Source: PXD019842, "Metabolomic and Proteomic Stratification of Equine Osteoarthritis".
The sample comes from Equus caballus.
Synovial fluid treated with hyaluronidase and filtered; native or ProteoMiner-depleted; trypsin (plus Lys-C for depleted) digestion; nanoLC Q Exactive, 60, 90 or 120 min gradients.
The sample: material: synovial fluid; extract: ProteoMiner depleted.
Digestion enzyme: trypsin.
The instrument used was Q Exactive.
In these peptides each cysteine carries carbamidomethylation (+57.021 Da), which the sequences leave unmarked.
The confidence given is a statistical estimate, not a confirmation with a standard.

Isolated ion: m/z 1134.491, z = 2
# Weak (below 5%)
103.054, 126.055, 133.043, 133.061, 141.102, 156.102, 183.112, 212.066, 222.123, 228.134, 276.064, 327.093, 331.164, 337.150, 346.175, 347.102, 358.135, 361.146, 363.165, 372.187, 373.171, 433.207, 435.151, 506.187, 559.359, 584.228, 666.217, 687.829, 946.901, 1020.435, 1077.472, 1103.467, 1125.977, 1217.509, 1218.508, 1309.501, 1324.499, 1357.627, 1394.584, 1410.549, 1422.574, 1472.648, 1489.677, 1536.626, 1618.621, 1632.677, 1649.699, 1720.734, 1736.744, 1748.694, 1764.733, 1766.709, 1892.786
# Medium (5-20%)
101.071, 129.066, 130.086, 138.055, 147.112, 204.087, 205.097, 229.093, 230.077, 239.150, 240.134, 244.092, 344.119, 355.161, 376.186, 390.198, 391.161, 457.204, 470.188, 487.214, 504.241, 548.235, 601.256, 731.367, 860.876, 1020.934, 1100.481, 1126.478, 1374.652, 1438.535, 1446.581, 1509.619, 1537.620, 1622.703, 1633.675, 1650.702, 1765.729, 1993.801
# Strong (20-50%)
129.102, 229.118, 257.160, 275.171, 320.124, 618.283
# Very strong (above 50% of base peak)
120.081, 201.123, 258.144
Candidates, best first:
1) DIFGDACDNCRNVLNNDQK (0.99)
Modifications: only the fixed ones
Molecular formula: C90H142N30O35S2
Monoisotopic mass: 2266.9695 Da
Intensity explained: 82%
Source protein: Thrombospondin-4 (THBS4, F7E0P3)
Residues: 537-555
Species: Equus caballus
Residues the ladder does not order: D1-I2, N9-R11
Ion assignments: a(2) = 201.123; immonium F = 120.081; y(2)-NH3 = 258.144; b(2) = 229.118; y(2)-H2O = 257.160; y(1)-H2O = 129.102; y(2) = 275.171; int(FGD) = 320.124; y(5) = 618.283; y(1) = 147.112; y(4) = 504.241; y(3) = 390.198; y(6) = 731.367; b(14) = 1650.702; y(1)-NH3 = 130.086; a(13) = 1509.619; int(NN) = 229.093; b(6)-H2O = 601.256; y(11) = 1374.652; b(15) isotope = 1765.729; b(13) = 1537.620; b(17) = 1993.801; int(DQ) = 244.092; a(14) = 1622.703; y(14)²⁺ = 860.876; int(NND) = 344.119; y(17)²⁺ isotope = 1020.934; int(FG) = 205.097; int(LNND) = 457.204; immonium Q = 101.071; parent-NH3²⁺ isotope = 1126.478; int(DN) = 230.077; y(4)-NH3 = 487.214; b(14)-NH3 = 1633.675; b(3) = 376.186; b(12) = 1438.535; int(FGDA) = 391.161; b(5) = 548.235; b(15) = 1764.733; y(13) = 1649.699; y(11)²⁺ = 687.829; y(3)-H2O = 372.187; y(16)²⁺ = 946.901; b(11) = 1324.499; y(12) = 1489.677; int(CD) = 276.064; immonium C(cam) = 133.043; y(12)-NH3 = 1472.648; b(4) = 433.207; y(17)²⁺ = 1020.435; y(16) = 1892.786; int(LN) = 228.134; y(3)-NH3 = 373.171; parent-NH3²⁺ = 1125.977; int(NDQ) = 358.135; y(14) = 1720.734; int(DAC) = 347.102; y(11)-NH3 = 1357.627; a(12) = 1410.549; a(15) = 1736.744; b(14)-H2O = 1632.677